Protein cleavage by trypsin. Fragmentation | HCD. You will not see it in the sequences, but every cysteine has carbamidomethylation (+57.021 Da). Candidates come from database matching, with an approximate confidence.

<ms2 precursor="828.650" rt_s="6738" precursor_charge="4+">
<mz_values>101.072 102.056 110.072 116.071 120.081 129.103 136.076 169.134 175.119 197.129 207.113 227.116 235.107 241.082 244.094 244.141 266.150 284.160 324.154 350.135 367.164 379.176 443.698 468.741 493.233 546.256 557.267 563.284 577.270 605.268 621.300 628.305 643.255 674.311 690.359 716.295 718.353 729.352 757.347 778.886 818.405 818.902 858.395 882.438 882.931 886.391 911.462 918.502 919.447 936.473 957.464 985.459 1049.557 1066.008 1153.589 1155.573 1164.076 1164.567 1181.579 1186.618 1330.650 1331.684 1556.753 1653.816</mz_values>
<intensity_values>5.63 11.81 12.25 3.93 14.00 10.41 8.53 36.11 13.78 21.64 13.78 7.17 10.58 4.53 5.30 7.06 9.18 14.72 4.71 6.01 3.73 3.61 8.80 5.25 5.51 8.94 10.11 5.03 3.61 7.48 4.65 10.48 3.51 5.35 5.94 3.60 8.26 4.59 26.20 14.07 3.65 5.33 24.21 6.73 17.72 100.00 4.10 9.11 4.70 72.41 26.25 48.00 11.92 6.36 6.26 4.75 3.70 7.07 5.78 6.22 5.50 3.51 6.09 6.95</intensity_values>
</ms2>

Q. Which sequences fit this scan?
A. SRPSEAEEVPVSFDQPPEGSHLPCYNKVR
Posterior probability: 99%
Alternative assignments: n/a

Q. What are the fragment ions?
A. immonium Q (101.07), immonium E (102.06), immonium H (110.07), immonium F (120.08), immonium Y (136.08), internal VP-CO (169.13), y1+ (175.12), internal VP (197.13), internal SF-CO (207.11), b2-NH3+ (227.12), internal SF (235.11), internal DQ (244.09), b2+ (244.14), internal PVS-H2O (266.15), internal PVS (284.16), internal PPE (324.15), internal SFD (350.14), b7++ (379.18), b8++ (443.70), y7++ (468.74), b9++ (493.23), internal PVSFD (546.26), b5+ (557.27), internal PPEGSH (605.27), internal PEGSHL (621.30), b6+ (628.31), internal PSEAEE (643.26), internal PVSFDQ (674.31), a7+ (729.35), b7+ (757.35), y13++ (778.89), y14-H2O++ (818.41), y14-NH3++ (818.90), a8+ (858.40), y15-H2O++ (882.44), y15-NH3++ (882.93), b8+ (886.39), y7-NH3+ (919.45), y7+ (936.47), a9+ (957.46), b9+ (985.46), y8+ (1049.56), y18++ (1066.01), a11+ (1153.59), y20++ (1164.08), b11+ (1181.58), y9+ (1186.62), y13+ (1556.75), y14+ (1653.82)

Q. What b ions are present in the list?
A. b2, b5, b6, b7, b8, b9 and b11.

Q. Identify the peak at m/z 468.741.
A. m/z 468.741 is y7++: the last 7 residues (PCYNKVR), charge 2+.

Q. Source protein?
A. CapZ-interacting protein (RCSD1, Q6JBY9), residues 132 to 160.

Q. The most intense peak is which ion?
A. What appears at m/z 886.391 is b8+, namely the first 8 residues (SRPSEAEE), charge 1+.